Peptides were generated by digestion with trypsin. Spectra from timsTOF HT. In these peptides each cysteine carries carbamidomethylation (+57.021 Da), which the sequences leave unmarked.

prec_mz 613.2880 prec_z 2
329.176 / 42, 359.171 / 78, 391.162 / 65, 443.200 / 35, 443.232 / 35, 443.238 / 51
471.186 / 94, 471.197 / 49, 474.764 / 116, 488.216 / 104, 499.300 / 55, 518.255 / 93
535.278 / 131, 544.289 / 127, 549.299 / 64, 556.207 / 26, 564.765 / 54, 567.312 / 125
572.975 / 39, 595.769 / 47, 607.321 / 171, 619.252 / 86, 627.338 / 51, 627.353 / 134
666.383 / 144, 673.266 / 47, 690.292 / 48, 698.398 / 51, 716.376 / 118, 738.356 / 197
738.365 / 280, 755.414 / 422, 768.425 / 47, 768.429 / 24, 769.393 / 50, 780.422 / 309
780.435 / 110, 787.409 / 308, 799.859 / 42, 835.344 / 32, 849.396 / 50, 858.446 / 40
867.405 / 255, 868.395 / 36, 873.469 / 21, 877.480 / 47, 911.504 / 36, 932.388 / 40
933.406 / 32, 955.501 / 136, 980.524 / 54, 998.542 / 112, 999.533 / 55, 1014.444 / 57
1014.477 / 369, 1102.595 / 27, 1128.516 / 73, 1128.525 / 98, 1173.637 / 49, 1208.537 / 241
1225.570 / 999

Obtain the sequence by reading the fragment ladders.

Precursor: m/z 613.2880; charge: 2+; neutral mass: 1224.561 Da.

y series read C-terminus first; origin at water plus a proton (19.018):
y(n) 607.321: +588.303 = an unread stretch
y(n) 738.356: +131.035 = M
y(n) 867.405: +129.049 = E
y(n) 1014.477: +147.072 = F
y(n) 1128.516: +114.039 = N
What remains between the final y ion and the whole peptide (MH+)? 97.05 = P

Take a proton (1.007) as the start and read the b series from the N-terminus:
b(n) 359.171: +358.164 = an unread stretch
b(n) 488.216: +129.045 = E
b(n) 619.252: +131.036 = M
b(n) 690.292: +71.040 = A
b(n) 932.388: +242.096 = a mass that would fit N + Q
What remains between the final b ion and the whole peptide (MH+, less water)? 275.17 = a mass that would fit F + K

Reading, N- to C-terminus: PNFEMA<242.096><275.17> (unresolved stretches are given as masses).

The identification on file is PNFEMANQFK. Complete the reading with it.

NQ accounts for the 242.096 gap (calc. 242.102).
FK accounts for the 275.17 gap (calc. 275.163).
Peptide mass: 1224.560 Da (calculated).

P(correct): 99%
What each peak is:
359.171 → b3
391.162 → int. NFE
471.186 → b4-NH3
488.216 → b4
564.765 → y9^2+
607.321 → y5
619.252 → b5
673.266 → b6-NH3
690.292 → b6
738.356 → y6
849.396 → y7-H2O
867.405 → y7
932.388 → b8
1014.477 → y8
1128.516 → y9
1225.570 → prec